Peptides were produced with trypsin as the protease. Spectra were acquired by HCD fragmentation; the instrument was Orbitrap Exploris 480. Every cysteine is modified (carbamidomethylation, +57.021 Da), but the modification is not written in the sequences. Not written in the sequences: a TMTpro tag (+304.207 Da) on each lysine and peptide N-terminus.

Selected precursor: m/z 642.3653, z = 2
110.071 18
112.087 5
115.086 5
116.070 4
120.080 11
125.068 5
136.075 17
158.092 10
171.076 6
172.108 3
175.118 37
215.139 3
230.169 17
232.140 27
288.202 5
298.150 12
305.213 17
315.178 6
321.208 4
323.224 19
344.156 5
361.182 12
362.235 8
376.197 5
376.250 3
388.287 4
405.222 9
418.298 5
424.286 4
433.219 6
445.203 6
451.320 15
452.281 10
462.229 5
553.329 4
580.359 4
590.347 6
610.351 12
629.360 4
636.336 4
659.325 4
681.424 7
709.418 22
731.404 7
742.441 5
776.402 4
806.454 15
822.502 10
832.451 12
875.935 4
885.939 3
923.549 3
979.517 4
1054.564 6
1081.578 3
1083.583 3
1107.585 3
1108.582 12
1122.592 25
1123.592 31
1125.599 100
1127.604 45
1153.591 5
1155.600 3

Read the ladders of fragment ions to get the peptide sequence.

Precursor m/z = 642.3653, charge = 2+, neutral mass = 1282.716 Da.

y ions, from the C-terminus, starting at water plus a proton (19.018):
y1 175.118: +156.100 = R
y2 232.140: +57.022 = G
y3 361.182: +129.042 = a mass that would fit E
y4 462.229: +101.047 = T
y? 731.404: +269.175 = perhaps L/I + R (order unknown)
y? 832.451: +101.047 = T
MH+ minus the last y ion: 451.27 = F with the terminal +304.21

b-ion ladder, read starting at the N-terminus, from a single proton (1.007):
b1 452.281: +451.274 = F with the terminal +304.21
b2 553.329: +101.048 = T
b3 610.351: +57.022 = G
b4 709.418: +99.067 = V
b5 822.502: +113.084 = L/I
b6 923.549: +101.047 = T
Beyond the last b ion, up to the whole peptide (MH+, less water): 342.16 = perhaps R + W (order unknown)

Partial sequence: FTGVLT{129.042}GR. Leu and Ile weigh the same, so both are written L.

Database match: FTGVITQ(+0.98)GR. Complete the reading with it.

- Q(+0.98): calculated 129.043, observed 129.042
Its calculated mass is 1282.721 Da, and the precursor gives 1282.716.

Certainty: high
Labelled peaks: 112.087 imm. R-NH3, 120.080 imm. F, 158.092 y1-NH3, 175.118 y1, 232.140 y2, 305.213 tag ion, 344.156 y3-NH3, 361.182 y3, 424.286 a1, 445.203 y4-NH3, 452.281 b1, 462.229 y4, 553.329 b2, 610.351 b3, 681.424 a4, 709.418 b4, 731.404 y7, 822.502 b5, 832.451 y8, 923.549 b6